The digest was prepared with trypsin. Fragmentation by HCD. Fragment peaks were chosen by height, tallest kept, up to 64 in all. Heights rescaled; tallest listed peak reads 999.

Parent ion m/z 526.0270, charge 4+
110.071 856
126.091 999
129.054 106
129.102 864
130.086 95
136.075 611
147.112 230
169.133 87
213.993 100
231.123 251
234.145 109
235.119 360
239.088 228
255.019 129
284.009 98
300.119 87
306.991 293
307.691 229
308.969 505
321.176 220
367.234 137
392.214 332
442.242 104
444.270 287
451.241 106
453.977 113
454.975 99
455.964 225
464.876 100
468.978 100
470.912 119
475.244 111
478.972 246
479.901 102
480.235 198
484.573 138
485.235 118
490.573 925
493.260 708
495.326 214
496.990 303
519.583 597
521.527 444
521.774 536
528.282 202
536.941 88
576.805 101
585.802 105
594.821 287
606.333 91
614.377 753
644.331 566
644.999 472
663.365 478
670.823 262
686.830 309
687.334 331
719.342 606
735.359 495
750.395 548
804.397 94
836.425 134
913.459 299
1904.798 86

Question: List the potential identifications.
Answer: [+42.0106]-KPVKHPSDEKYSGLTASSK
Assignment confidence: high, 99%
Runners-up: none close

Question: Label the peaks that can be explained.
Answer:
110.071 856 imm. H
126.091 999 none
129.054 106 none
129.102 864 y1-H2O
130.086 95 y1-NH3
136.075 611 imm. Y
147.112 230 y1
169.133 87 none
213.993 100 none
231.123 251 none
234.145 109 y2
235.119 360 internal-HP
239.088 228 none
255.019 129 none
284.009 98 none
300.119 87 internal-PSD
306.991 293 none
307.691 229 b5-H2O^2+
308.969 505 none
321.176 220 y3
367.234 137 b3
392.214 332 y4
442.242 104 none
444.270 287 none
451.241 106 b11^3+
453.977 113 none
454.975 99 none
455.964 225 none
464.876 100 none
468.978 100 none
470.912 119 none
475.244 111 y5-H2O
478.972 246 none
479.901 102 none
480.235 198 none
484.573 138 none
485.235 118 none
490.573 925 y14^3+
493.260 708 y5
495.326 214 b4
496.990 303 none
519.583 597 none
521.527 444 p-H2O^4+
521.774 536 p-NH3^4+
528.282 202 none
536.941 88 none
576.805 101 none
585.802 105 y11^2+
594.821 287 b10^2+
606.333 91 none
614.377 753 b5-H2O
644.331 566 y18^3+
644.999 472 none
663.365 478 y7
670.823 262 none
686.830 309 y13^2+
687.334 331 y13^2+ M+1
719.342 606 none
735.359 495 y14^2+
750.395 548 y8
804.397 94 none
836.425 134 none
913.459 299 y9
1904.798 86 none

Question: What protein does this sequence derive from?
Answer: Uncharacterized protein KIAA1143 (KIAA1143, Q96AT1), residues 99 to 117.

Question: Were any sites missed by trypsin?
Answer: 2, after K4 and K10.

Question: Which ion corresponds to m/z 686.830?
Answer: m/z: 686.830 | Ion: y13^2+ | Description: the last 13 residues (SDEKYSGLTASSK), charge 2+

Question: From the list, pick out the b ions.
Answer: b3, b4, b10 and b11.